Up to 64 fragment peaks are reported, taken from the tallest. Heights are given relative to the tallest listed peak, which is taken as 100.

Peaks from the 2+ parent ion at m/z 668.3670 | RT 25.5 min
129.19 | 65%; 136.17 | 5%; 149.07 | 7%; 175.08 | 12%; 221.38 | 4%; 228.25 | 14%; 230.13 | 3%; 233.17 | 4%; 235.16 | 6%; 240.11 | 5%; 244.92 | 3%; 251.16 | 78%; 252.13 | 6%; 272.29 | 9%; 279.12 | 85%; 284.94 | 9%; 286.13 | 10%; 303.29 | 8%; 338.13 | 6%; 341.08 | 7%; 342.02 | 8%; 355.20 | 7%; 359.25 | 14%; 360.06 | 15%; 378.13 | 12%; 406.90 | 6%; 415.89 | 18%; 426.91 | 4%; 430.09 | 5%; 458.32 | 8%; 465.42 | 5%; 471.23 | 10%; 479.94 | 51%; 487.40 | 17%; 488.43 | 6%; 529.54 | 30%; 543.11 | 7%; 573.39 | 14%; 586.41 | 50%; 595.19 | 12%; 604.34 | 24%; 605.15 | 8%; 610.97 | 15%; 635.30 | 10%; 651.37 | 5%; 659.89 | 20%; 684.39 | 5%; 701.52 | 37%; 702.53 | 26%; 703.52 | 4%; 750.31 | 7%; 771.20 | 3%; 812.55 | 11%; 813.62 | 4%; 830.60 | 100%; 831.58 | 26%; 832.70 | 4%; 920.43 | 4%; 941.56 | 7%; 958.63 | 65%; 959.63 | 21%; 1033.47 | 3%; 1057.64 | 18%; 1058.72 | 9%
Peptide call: DYVKEDVAIRK
Probability: 99%
Modifications: none
Molecular formula: C59H98N16O19
Theoretical neutral mass: 1334.7194 Da
Mass error: +0.0 ppm
Protein: Small ribosomal subunit protein uS3 (rpsC, A0QSD7)
Location: 30-40
Neutral mass: 1334.719 Da
Stretches of unproven order: R10-K11
Matched peaks:
129.19 | 65% y1-H2O; 136.17 | 5% Imm-Y; 149.07 | 7% ?; 175.08 | 12% ?; 221.38 | 4% ?; 228.25 | 14% ?; 230.13 | 3% ?; 233.17 | 4% ?; 235.16 | 6% ?; 240.11 | 5% ?; 244.92 | 3% ?; 251.16 | 78% a2; 252.13 | 6% ?; 272.29 | 9% ?; 279.12 | 85% b2; 284.94 | 9% ?; 286.13 | 10% y2-NH3; 303.29 | 8% y2; 338.13 | 6% ?; 341.08 | 7% ?; 342.02 | 8% ?; 355.20 | 7% ?; 359.25 | 14% ?; 360.06 | 15% b3-H2O; 378.13 | 12% b3; 406.90 | 6% ?; 415.89 | 18% y7 2+; 426.91 | 4% ?; 430.09 | 5% ?; 458.32 | 8% ?; 465.42 | 5% ?; 471.23 | 10% ?; 479.94 | 51% y8 2+; 487.40 | 17% y4; 488.43 | 6% y4 isotope; 529.54 | 30% y9 2+; 543.11 | 7% ?; 573.39 | 14% ?; 586.41 | 50% y5; 595.19 | 12% ?; 604.34 | 24% ?; 605.15 | 8% ?; 610.97 | 15% y10 2+; 635.30 | 10% b5; 651.37 | 5% ?; 659.89 | 20% ?; 684.39 | 5% y6-NH3; 701.52 | 37% y6; 702.53 | 26% ?; 703.52 | 4% ?; 750.31 | 7% b6; 771.20 | 3% ?; 812.55 | 11% y7-H2O; 813.62 | 4% y7-H2O isotope; 830.60 | 100% y7; 831.58 | 26% y7 isotope; 832.70 | 4% ?; 920.43 | 4% b8; 941.56 | 7% y8-NH3; 958.63 | 65% y8; 959.63 | 21% y8 isotope; 1033.47 | 3% b9; 1057.64 | 18% y9; 1058.72 | 9% y9 isotope

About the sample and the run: The sample derives from Mycolicibacterium smegmatis. Experimental condition: material: whole cells; medium: Middlebrook 7H9; time: mid-exponential phase (OD600 0.8); genotype: wild type. Digestion of the proteins employed trypsin. Measured on Orbitrap Fusion. The fragment scans are low resolution (about ±0.5 m/z).